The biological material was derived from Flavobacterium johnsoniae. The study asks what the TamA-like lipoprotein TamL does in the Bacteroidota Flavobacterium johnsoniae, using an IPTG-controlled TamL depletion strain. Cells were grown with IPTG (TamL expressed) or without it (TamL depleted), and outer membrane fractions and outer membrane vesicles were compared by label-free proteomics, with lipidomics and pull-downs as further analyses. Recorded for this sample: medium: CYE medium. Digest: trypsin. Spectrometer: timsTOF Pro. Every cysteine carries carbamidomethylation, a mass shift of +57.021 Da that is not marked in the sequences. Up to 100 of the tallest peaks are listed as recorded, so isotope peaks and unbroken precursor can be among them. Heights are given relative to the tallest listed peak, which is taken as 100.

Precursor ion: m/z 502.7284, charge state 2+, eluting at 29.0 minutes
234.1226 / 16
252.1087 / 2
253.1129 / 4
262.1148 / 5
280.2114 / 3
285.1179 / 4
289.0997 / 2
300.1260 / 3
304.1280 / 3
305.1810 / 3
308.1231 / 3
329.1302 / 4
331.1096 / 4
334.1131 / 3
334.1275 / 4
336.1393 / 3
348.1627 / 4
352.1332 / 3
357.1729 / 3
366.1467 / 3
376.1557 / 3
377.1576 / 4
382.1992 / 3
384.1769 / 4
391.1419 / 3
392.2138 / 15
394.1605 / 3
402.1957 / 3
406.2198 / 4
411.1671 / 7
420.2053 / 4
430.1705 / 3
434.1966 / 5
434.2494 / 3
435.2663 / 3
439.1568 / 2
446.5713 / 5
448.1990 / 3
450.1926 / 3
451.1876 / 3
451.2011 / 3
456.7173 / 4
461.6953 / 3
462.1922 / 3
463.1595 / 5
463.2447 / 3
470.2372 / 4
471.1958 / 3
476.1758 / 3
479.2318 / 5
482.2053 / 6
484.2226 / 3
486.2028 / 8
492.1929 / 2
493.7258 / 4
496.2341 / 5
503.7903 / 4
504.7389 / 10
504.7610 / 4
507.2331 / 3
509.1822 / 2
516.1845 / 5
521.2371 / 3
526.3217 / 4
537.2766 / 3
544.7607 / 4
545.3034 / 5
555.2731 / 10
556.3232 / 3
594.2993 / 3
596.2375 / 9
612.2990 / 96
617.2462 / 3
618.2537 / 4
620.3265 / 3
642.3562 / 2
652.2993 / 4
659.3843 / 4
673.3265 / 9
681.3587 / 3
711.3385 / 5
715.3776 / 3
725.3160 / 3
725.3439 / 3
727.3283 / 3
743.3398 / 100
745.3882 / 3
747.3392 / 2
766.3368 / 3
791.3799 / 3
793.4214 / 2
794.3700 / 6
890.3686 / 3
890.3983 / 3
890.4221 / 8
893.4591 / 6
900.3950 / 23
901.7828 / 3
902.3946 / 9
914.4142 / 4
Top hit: NFMGYSASK [0.99]
Molecular formula: C44H65N11O14S
Precursor error: -1.1 ppm
Bond coverage: 6 of 8
Neutral mass: 1003.442 Da
Peaks accounted for: y7 743.3398 | y6 612.2990 | a2 234.1226 | y4 392.2138 | y5 555.2731 | b2 262.1148 | parent-H2O²⁺ 493.7258 | y7-H2O 725.3160 | int(FMG) 336.1393 | y3 305.1810 | y8 890.3983 | y6-H2O 594.2993 | y5-H2O 537.2766 | int(GYS) 308.1231 | int(MGY) 352.1332